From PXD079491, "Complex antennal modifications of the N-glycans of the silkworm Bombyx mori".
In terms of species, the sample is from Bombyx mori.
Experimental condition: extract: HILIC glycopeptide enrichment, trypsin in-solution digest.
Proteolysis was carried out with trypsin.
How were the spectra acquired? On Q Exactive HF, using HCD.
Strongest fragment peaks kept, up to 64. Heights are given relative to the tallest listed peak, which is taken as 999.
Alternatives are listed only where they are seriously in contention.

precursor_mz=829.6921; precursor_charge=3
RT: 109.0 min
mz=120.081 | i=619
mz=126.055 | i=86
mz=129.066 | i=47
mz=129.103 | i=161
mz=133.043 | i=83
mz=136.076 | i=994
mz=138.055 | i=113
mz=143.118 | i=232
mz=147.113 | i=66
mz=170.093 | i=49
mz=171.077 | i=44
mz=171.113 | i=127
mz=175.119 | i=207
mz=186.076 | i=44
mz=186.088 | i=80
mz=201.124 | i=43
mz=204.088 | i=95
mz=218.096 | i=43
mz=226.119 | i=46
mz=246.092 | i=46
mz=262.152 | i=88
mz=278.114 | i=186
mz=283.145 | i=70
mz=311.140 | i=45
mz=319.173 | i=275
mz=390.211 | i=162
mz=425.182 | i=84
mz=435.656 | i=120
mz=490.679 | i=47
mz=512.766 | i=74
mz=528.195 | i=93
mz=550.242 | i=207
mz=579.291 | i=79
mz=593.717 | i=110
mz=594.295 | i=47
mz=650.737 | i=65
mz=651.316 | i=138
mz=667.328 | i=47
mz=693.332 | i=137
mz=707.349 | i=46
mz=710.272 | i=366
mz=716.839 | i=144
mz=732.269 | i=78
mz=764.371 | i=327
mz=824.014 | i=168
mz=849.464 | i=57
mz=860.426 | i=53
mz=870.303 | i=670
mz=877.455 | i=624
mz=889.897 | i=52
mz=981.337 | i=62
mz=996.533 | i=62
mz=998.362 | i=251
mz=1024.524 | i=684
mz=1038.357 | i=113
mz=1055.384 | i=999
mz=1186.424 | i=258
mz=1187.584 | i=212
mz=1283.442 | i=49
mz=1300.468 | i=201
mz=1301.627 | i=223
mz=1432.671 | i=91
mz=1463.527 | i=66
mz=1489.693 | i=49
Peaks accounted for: y1 at 175.119 | y2 at 262.152 | y3 at 319.173 | y4 at 390.211 | y5 at 550.242 | y6 at 710.272 | y7 at 870.303 | y7^2 at 435.656 | y8 at 998.362 | y9 at 1055.384 | y9^2 at 528.195 | y10 at 1186.424 | y10^2 at 593.717 | y11 at 1300.468 | y11^2 at 650.737 | y12 at 1463.527 | y12^2 at 732.269 | b2 at 171.113 | b6 at 579.291 | b7 at 693.332 | b8 at 764.371 | b9 at 877.455 | b10 at 1024.524 | b10^2 at 512.766 | b11 at 1187.584 | b11^2 at 594.295 | b12 at 1301.627 | b12^2 at 651.316 | b13 at 1432.671 | b13^2 at 716.839 | b14 at 1489.693 | y8-NH3 at 981.337 | y8-H2O^2 at 490.679 | y9-NH3 at 1038.357 | y11-NH3 at 1283.442 | b9-NH3 at 860.426 | a2 at 143.118 | a9 at 849.464 | a10 at 996.533 | p-NH3^3 at 824.014 | int(AG) at 129.066 | int(NA) at 186.088 | int(NM-CO) at 218.096 | int(NM) at 246.092 | int(YN) at 278.114 | int(FY-CO) at 283.145 | int(FY) at 311.140 | int(FYN) at 425.182 | immonium F at 120.081 | immonium C(cam) at 133.043 | immonium Y at 136.076
Shortlist:
  AVEAAHNALFYNMGQC(+57.02)C(+57.02)C(+57.02)AGSR	very strong
Precursor error: +7.9 ppm | Bond coverage: 17 of 21 | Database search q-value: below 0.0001 | Measured neutral mass: 2486.054 Da | Order taken from the database: A1-V2, E3-H6